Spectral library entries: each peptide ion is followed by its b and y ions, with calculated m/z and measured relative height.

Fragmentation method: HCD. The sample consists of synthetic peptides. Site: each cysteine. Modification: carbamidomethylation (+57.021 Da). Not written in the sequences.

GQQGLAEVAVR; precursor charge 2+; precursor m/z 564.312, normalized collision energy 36
175.119	30	y1
186.087	54	b2
274.187	8	y2
314.146	6	b3
345.224	21	y3
444.293	41	y4
573.336	39	y5
644.373	89	y6
757.457	27	y7
814.478	100	y8
942.537	58	y9

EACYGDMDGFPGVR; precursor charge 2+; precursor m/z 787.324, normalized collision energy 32
175.119	23	y1
201.087	6	b2
274.187	3	y2
331.209	7	y3
361.118	23	b3
428.262	73	y4
575.330	7	y5
632.352	64	y6
696.229	3	b6
747.378	33	y7
878.419	39	y8
993.446	28	y9
1050.467	100	y10
1213.531	56	y11
1373.561	8	y12

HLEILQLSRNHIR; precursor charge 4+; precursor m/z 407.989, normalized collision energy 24
175.119	11	y1
251.150	12	b2
364.217	9	b9^3
367.713	3	b6^2
380.193	26	b3
391.723	25	y6^2
425.262	3	y3
448.265	67	y7^2
493.277	63	b4
512.294	100	y8^2
568.836	13	y9^2
606.361	15	b5
734.420	5	b6

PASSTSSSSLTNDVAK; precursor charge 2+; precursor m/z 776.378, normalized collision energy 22
147.113	46	y1
169.097	80	b2
218.150	51	y2
256.129	100	b3
317.218	33	y3
343.161	36	b4
432.245	15	y4
444.209	51	b5
531.241	50	b6
546.288	21	y5
618.273	31	b7
647.336	51	y6
727.852	23	y15^2
760.420	22	y7
792.337	26	b9
847.452	54	y8
934.484	68	y9
1021.516	68	y10
1108.548	96	y11
1209.596	54	y12
1235.539	22	b13
1296.628	29	y13
1334.607	20	b14
1383.660	79	y14
1454.697	21	y15

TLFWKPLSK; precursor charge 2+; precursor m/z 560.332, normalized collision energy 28
147.113	9	y1
215.139	59	b2
234.145	9	y2
347.229	1	y3
362.207	15	b3
379.732	5	y6^2
444.282	51	y4
453.266	90	y7^2
509.808	18	y8^2
548.287	4	b4
572.377	31	y5
758.456	52	y6
886.519	3	b7
905.524	100	y7
973.551	3	b8
1018.608	2	y8

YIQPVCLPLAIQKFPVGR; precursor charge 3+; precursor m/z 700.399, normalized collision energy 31
175.119	14	y1
232.140	4	y2
277.155	36	b2
331.209	2	y3
352.216	3	y6^2
405.213	24	b3
416.245	5	y7^2
428.262	29	y4
472.787	3	y8^2
508.306	4	y9^2
575.330	23	y5
613.374	61	y11^2
669.916	25	y12^2
703.425	14	y6
749.932	36	y13^2
799.466	11	y14^2
831.484	18	y7
847.992	100	y15^2
912.022	6	y16^2
934.529	3	b16^2
944.568	10	y8
971.502	2	b8
1015.605	10	y9
1128.689	4	y10
1225.742	62	y11
1338.826	6	y12
1498.856	5	y13

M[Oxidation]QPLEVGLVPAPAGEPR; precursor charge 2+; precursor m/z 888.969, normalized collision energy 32
175.119	1	y1
272.172	19	y2
276.101	29	b2
373.154	5	b3
401.214	1	y3
458.236	5	y4
486.238	6	b4
529.273	1	y5
615.281	9	b5
626.326	11	y6
697.363	3	y7
714.349	5	b6
751.422	1	y15^2
771.371	2	b7
794.416	100	y8
884.455	4	b8
893.484	22	y9
983.523	3	b9
1006.568	10	y10
1063.589	59	y11
1162.658	29	y12
1291.700	15	y13
1404.785	3	y14
1501.837	31	y15

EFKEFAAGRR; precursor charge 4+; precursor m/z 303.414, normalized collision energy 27
175.119	43	y1
194.624	5	y3^2
230.143	56	y4^2
265.662	100	y5^2
339.196	25	y6^2
361.202	2	y9^3
388.242	3	y3
403.717	16	y7^2
459.279	3	y4
467.764	8	y8^2
530.316	2	y5

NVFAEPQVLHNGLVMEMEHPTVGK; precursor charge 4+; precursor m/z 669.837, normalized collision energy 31
147.113	19	y1
204.134	29	y2
214.119	85	b2
251.155	11	y5^2
300.153	4	y8^3
303.203	13	y3
319.685	8	y6^2
343.167	3	y9^3
361.187	28	b3
404.250	12	y4
432.224	5	b4
449.726	7	y8^2
501.303	100	y5
514.247	5	y9^2
579.768	15	y10^2
629.302	5	y11^2
638.362	25	y6
706.027	32	y19^3
767.405	15	y7
771.376	5	y14^2
839.906	15	y15^2
896.448	15	y16^2
898.445	28	y8
945.982	12	y17^2
1027.488	24	y9
1058.537	37	y19^2
1158.528	30	y10
1257.597	14	y11

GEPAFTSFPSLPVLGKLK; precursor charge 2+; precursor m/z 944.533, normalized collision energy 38
147.113	7	y1
187.071	11	b2
260.197	16	y2
284.124	23	b3
355.161	10	b4
388.292	11	y3
445.313	42	y4
502.230	12	b5
526.347	3	y10^2
558.397	34	y5
603.277	3	b6
690.309	4	b7
754.519	100	y7
867.603	8	y8
954.635	7	y9
1051.687	90	y10
1198.756	16	y11
1285.788	17	y12
1386.836	18	y13
1533.904	7	y14

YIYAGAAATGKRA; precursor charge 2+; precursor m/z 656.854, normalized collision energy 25
246.156	2	y2
277.155	44	b2
373.219	1	y8^2
374.251	1	y3
401.730	5	y9^2
431.272	5	y4
437.249	10	y10^2
440.218	23	b3
511.255	9	b4
518.780	100	y11^2
532.320	9	y5
568.277	4	b5
575.322	9	y12^2
603.357	15	y6
612.330	6	b12^2
639.314	9	b6
674.394	23	y7
710.351	3	b7
745.432	10	y8
781.388	2	b8
802.453	45	y9
873.490	28	y10
882.436	1	b9
1036.553	46	y11
1149.637	1	y12

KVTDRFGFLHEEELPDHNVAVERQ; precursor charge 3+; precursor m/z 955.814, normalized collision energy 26
147.076	5	y1
303.178	16	y2
432.220	11	y3
444.245	12	b4
476.752	22	y8^2
531.289	9	y4
534.265	2	y9^2
582.791	60	y10^2
600.346	3	b5
601.327	24	b10^2
602.326	28	y5
639.333	36	y11^2
665.849	31	b11^2
701.394	16	y6
703.855	6	y12^2
730.370	26	b12^2
747.415	3	b6
768.376	9	y13^2
794.891	97	b13^2
815.437	25	y7
832.897	7	y14^2
851.433	100	b14^2
899.960	5	b15^2
901.427	11	y15^2
952.496	46	y8
957.969	36	y16^2
1026.003	7	b17^2
1064.589	14	b9
1067.523	7	y9
1083.024	8	b18^2
1132.558	5	b19^2
1133.548	9	y19^2
1164.576	86	y10
1168.077	4	b20^2
1201.648	6	b10
1211.599	3	y20^2
1277.660	7	y11
1330.690	3	b11
1406.702	4	y12

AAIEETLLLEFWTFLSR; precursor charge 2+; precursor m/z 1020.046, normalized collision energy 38
175.119	100	y1
256.166	39	b3
262.151	35	y2
375.235	28	y3
385.208	10	b4
522.303	25	y4
623.351	38	y5
728.383	21	b7
809.430	33	y6
956.499	88	y7
1085.542	76	y8
1198.625	93	y9
1311.710	80	y10
1424.794	29	y11
1525.841	21	y12

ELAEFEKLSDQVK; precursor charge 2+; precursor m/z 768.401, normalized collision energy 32
147.113	100	y1
243.134	71	b2
246.181	21	y2
314.171	30	b3
374.240	24	y3
443.214	17	b4
489.267	13	y4
547.298	20	y9^2
576.299	44	y5
590.282	13	b5
611.819	21	y10^2
647.338	58	y11^2
689.383	45	y6
703.880	18	y12^2
817.478	36	y7
847.420	6	b7
946.520	38	y8
960.504	13	b8
1047.536	4	b9
1093.589	53	y9
1162.563	14	b10
1222.631	26	y10
1290.621	7	b11
1293.668	31	y11
1389.690	6	b12